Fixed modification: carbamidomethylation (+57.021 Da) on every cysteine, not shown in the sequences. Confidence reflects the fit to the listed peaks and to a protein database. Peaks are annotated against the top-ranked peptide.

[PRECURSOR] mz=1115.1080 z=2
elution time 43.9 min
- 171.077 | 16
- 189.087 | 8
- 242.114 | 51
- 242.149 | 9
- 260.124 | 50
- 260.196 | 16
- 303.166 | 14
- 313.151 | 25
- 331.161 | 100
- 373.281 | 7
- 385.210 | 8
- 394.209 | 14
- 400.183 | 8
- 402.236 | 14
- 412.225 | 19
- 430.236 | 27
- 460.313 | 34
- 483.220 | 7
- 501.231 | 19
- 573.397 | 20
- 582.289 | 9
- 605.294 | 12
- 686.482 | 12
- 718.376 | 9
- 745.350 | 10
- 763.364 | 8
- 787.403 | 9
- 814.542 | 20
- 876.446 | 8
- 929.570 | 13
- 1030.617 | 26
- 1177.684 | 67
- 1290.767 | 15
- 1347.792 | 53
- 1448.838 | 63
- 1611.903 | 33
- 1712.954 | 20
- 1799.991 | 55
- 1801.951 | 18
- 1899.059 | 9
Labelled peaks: 260.20 = y2, 373.28 = y3, 460.31 = y4, 573.40 = y5, 686.48 = y6, 814.54 = y7, 929.57 = y8, 1030.62 = y9, 1177.68 = y10, 1290.77 = y11, 1347.79 = y12, 1448.84 = y13, 1611.90 = y14, 1712.95 = y15, 1799.99 = y16, 1899.06 = y17, 189.09 = b2, 260.12 = b3, 331.16 = b4, 171.08 = b2-H2O, 242.11 = b3-H2O, 313.15 = b4-H2O, 763.36 = b8-H2O, 303.17 = a4, 242.15 = QL internal
Suggested sequence: STAAVSTYTGIFTDQLLSILK
Match confidence: 99%
Modifications: none; Elemental formula: C101H165N23O33; Precursor error: +3.3 ppm; Matched intensity: 80%

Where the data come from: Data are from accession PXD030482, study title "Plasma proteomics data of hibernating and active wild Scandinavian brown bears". The sample is from Ursus arctos arctos. Experimental condition: material: blood plasma (EDTA); extract: 50K MWCO filter permeate. The digest was prepared with trypsin. The spectra come from Q Exactive HF, and fragmentation was by HCD.